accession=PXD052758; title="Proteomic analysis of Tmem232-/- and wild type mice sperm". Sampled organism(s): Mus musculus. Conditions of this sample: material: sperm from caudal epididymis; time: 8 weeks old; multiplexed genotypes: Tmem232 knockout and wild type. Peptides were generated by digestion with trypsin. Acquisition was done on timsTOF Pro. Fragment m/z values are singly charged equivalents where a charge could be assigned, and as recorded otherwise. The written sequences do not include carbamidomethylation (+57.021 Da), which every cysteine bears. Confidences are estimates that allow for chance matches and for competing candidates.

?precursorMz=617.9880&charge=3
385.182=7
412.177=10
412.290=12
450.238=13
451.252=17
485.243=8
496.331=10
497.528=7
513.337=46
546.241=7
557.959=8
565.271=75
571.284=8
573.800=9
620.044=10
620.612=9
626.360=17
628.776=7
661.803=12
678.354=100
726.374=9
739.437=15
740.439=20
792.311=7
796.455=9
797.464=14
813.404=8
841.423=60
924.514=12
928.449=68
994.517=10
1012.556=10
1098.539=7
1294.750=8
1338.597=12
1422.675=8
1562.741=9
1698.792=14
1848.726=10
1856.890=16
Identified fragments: 678.354 is y5, 565.271 is y4, 928.449 is y7, 841.423 is y6, 513.337 is b5, 739.437 is b7, 412.290 is b4, 661.803 is y11-NH3²⁺, 924.514 is b9, 994.517 is b10-NH3, 796.455 is b8
What it could be:
1. KLGITPEGQSYLDQFR: secure, 99%
Mods: none | Elemental formula: C83H130N22O26 | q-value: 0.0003 | Source protein: WASH complex subunit 4 (Washc4, Q3UMB9) | Species: Mus musculus | Precursor neutral mass: 1850.942 Da